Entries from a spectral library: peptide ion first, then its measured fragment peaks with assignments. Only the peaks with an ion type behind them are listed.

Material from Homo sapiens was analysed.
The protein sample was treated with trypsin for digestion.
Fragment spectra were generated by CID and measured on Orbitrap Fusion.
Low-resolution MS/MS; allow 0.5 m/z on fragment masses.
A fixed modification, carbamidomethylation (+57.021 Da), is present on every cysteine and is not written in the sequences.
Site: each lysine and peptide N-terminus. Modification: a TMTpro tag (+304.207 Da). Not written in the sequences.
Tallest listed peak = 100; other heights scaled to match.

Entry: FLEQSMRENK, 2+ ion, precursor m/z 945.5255
936.72 : 100 = prec-H2O++, 694.48 : 46 = y3 or b3, 452.34 : 34 = b1,
1438.84 : 32 = y9, 822.53 : 28 = b4, 565.39 : 27 = y2 or b2,
1196.75 : 21 = b7 or y7, 1325.78 : 19 = y8 or b8, 823.55 : 15 = b4 isotope,
424.37 : 12 = a1, 1178.63 : 11 = b7-H2O or y7-H2O, 1068.66 : 11 = y6,
453.33 : 9 = b1 isotope
Probability: 95%

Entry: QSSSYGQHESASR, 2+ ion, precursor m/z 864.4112
855.66 : 100 = prec-H2O++, 1295.63 : 56 = y12, 1308.73 : 29 = b9,
520.38 : 27 = b2, 1121.60 : 19 = y10, 1042.64 : 19 = b7,
686.53 : 17 = y6, 1296.60 : 15 = y12 isotope, 1179.71 : 13 = b8,
871.50 : 13 = y8, 433.44 : 11 = b1, 694.57 : 10 = b4,
1535.83 : 10 = b12-H2O, 1553.80 : 9 = b12, 531.27 : 8 = y5-H2O,
676.32 : 8 = b4-H2O
Probability: 99%

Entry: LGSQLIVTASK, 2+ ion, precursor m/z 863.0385
1015.65 : 100 = b7, 710.49 : 81 = y4, 916.64 : 78 = b6,
809.54 : 78 = y5, 803.50 : 53 = b5, 1307.78 : 50 = y10,
418.36 : 42 = b1, 538.36 : 41 = y2, 854.23 : 40 = prec-H2O++,
1016.62 : 38 = b7 isotope, 609.48 : 37 = y3, 922.67 : 35 = y6,
1116.81 : 33 = b8, 1169.72 : 30 = b9-H2O, 690.41 : 27 = b4,
711.48 : 25 = y4 isotope, 451.33 : 25 = y1, 917.55 : 23 = b6 isotope,
804.35 : 20 = b5 isotope, 810.46 : 19 = y5 isotope, 1035.70 : 18 = y7,
1308.79 : 17 = y10 isotope, 1250.86 : 16 = y9, 1187.77 : 15 = b9
Probability: 99%

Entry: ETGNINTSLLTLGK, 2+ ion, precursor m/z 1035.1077
1026.32 : 100 = prec-H2O++, 835.83 : 58 = y5, 1250.91 : 41 = y9,
1347.68 : 39 = b10, 722.51 : 31 = y4, 1234.71 : 30 = b9,
508.25 : 24 = y2, 451.36 : 23 = y1, 621.48 : 22 = y3,
819.44 : 22 = b5, 706.39 : 22 = b4, 933.55 : 20 = b6,
1544.89 : 20 = b12-NH3
Probability: 99%

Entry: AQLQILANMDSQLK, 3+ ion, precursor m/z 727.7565
866.10 : 100 = b13++, 451.32 : 69 = y1, 564.37 : 34 = y2,
644.56 : 28 = b9++, 745.54 : 16 = b4 or b11++, 701.92 : 13 = b10++,
971.62 : 11 = b6, 521.90 : 9 = b7++, 1042.67 : 7 = b7,
692.40 : 7 = y3, 452.29 : 7 = y1 isotope, 894.51 : 6 = y5,
565.46 : 5 = y2 isotope, 972.55 : 4 = b6 isotope, 1043.69 : 4 = b7 isotope,
662.34 : 3 = y9++
Probability: 99%